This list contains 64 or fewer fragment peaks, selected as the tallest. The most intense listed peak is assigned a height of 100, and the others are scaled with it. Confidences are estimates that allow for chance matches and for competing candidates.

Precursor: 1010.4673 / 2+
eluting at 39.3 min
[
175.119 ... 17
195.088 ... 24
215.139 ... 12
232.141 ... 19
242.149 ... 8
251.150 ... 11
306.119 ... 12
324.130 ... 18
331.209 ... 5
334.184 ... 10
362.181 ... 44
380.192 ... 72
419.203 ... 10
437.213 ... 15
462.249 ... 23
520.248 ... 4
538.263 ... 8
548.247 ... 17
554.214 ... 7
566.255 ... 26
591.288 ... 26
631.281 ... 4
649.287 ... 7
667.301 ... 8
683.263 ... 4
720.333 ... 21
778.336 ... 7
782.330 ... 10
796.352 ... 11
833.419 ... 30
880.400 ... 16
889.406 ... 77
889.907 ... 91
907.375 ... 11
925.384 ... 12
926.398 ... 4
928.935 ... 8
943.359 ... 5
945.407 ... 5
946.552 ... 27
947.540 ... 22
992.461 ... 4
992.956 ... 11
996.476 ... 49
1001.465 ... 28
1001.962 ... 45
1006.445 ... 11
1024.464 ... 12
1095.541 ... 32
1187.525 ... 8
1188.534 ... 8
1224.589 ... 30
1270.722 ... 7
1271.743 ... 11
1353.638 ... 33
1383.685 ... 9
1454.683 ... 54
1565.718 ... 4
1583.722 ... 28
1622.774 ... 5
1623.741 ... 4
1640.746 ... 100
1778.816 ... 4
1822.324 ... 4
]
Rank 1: ELHGETEEVYLEEMVGR - 50% or ELHGETEEVYIEEMVGR - 50%
The I/L forms fit the peaks equally well.
Annotated peaks, taking the likeliest candidate: 175.119 [y1] | 195.088 [internal HG] | 215.139 [a2] | 232.141 [y2] | 251.150 [internal LH] | 306.119 [internal HGE-H2O] | 324.130 [internal HGE] | 331.209 [y3] | 362.181 [b3-H2O] | 380.192 [b3] | 419.203 [b4-H2O] | 437.213 [b4] | 462.249 [y4] | 538.263 [a5] | 548.247 [b5-H2O] | 566.255 [b5] | 591.288 [y5] | 649.287 [b6-H2O] | 667.301 [b6] | 720.333 [y6] | 778.336 [b7-H2O] | 796.352 [b7] | 833.419 [y7] | 880.400 [y15-H2O++] | 889.406 [y15++] | 889.907 [y15++ M+1] | 907.375 [b8-H2O] | 925.384 [b8] | 996.476 [y8] | 1001.465 [prec-H2O++] | 1001.962 [prec-NH3++] | 1006.445 [b9-H2O] | 1024.464 [b9] | 1095.541 [y9] | 1187.525 [b10] | 1188.534 [b10 M+1] | 1224.589 [y10] | 1353.638 [y11] | 1454.683 [y12] | 1565.718 [y13-H2O] | 1583.722 [y13] | 1640.746 [y14]

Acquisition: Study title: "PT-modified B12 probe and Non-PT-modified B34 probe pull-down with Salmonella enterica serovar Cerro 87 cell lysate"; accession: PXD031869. Sampled organism(s): Salmonella enterica subsp. enterica serovar Cerro. Experimental condition: strain: Cerro 87; material: cell lysate pull-down; medium: LB; treatment: PT-modified DNA probe B12 pull-down. Proteins were proteolysed with trypsin. The measurements were made on Q Exactive.